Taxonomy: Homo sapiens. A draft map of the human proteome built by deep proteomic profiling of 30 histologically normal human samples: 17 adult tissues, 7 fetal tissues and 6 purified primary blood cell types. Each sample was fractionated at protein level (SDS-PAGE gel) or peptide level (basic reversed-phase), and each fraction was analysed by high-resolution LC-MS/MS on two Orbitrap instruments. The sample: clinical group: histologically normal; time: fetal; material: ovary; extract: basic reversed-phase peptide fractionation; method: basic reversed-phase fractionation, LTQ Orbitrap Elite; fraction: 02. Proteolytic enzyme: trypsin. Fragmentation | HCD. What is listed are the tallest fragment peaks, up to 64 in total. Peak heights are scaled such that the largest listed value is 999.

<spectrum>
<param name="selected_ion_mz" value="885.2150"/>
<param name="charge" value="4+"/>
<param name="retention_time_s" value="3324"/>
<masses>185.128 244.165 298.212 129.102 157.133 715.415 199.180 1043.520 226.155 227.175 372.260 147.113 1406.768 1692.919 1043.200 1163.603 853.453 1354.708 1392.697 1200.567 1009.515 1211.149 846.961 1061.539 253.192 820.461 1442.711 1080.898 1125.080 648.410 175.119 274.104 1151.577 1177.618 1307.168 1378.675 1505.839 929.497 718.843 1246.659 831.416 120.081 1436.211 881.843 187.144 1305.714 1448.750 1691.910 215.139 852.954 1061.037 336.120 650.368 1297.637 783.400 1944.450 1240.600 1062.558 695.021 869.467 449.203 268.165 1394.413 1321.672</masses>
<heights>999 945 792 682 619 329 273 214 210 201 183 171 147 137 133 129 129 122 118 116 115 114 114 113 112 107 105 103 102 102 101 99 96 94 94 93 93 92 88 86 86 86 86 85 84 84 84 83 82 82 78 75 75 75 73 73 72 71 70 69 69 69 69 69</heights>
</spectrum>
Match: ALLLTGDFSQAGNKGHHVWVTKDELGDYLKPK, probability 0.99
Mods: none | Formula: C161H249N43O47 | Calculated monoisotopic mass: 3536.8416 Da | Share of listed intensity explained: 67% | Bond coverage: 17 of 31 | Organism: Homo sapiens | Measured neutral mass: 3536.831 Da
Peak annotations:
147.113,y1
244.165,y2
372.260,y3
648.410,y5
820.461,y7
1177.618,y10
1305.714,y11
1406.768,y12
1505.839,y13
1691.910,y14
1061.539,y18(2+)
1211.149,y21(2+)
1246.659,y22(2+)
1009.515,y27(3+)
1043.200,y28(3+)
1080.898,y29(3+)
185.128,b2
298.212,b3
129.102,y1-H2O
226.155,y2-H2O
157.133,a2
187.144,internal LT-CO
199.180,internal LL-CO
215.139,internal LT
227.175,internal LL
274.104,internal TGD
336.120,internal GDY
449.203,internal LGDY
120.081,Imm-F
1692.919,y14 iso1